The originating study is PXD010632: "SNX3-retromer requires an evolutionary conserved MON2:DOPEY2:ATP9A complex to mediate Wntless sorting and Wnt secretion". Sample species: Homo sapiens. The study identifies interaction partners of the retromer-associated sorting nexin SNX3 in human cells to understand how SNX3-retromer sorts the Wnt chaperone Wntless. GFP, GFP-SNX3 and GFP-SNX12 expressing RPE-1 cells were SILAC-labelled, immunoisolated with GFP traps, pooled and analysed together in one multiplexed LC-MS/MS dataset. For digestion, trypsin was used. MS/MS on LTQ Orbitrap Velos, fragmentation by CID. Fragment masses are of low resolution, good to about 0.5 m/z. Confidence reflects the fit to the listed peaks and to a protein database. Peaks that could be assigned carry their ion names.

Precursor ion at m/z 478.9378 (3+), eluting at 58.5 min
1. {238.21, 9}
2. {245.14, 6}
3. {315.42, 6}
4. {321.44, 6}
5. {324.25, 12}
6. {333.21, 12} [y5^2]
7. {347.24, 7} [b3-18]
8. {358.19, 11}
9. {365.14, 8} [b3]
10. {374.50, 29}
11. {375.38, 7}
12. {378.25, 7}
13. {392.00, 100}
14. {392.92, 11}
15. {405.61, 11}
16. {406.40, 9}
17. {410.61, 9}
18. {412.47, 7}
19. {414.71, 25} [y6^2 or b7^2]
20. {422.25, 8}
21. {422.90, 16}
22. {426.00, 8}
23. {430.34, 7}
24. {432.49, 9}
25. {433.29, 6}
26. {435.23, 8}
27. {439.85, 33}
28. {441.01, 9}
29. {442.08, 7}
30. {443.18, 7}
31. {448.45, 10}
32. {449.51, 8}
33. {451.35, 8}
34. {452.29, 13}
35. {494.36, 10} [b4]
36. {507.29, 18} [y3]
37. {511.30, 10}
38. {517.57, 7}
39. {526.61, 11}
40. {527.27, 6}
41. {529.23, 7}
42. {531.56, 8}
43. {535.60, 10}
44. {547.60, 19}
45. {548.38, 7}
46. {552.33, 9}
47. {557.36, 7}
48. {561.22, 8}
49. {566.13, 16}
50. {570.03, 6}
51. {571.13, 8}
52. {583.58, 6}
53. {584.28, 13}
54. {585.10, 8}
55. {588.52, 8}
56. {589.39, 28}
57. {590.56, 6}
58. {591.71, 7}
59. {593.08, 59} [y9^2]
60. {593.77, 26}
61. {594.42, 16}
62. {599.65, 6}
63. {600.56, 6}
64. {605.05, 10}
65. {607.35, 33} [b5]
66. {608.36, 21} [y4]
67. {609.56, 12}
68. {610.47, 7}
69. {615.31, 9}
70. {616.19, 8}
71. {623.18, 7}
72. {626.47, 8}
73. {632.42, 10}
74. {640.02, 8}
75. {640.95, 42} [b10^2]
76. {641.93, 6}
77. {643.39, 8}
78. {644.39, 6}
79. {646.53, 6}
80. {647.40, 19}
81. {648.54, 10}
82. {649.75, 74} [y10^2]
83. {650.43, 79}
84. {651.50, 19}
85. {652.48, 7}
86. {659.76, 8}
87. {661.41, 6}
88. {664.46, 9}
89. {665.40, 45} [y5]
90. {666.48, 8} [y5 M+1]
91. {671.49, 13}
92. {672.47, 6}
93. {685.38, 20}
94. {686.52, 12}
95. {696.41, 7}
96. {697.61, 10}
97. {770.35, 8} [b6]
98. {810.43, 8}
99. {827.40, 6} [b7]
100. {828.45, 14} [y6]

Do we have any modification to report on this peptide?
Yes. Modification entry: a heavy SILAC label on K1, a heavy SILAC label on R10 and a heavy SILAC label on K11.

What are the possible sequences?
#1 K[+8.0142]LDELYGTWR[+10.0083]K[+8.0142] | confident

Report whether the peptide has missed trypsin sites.
No, none.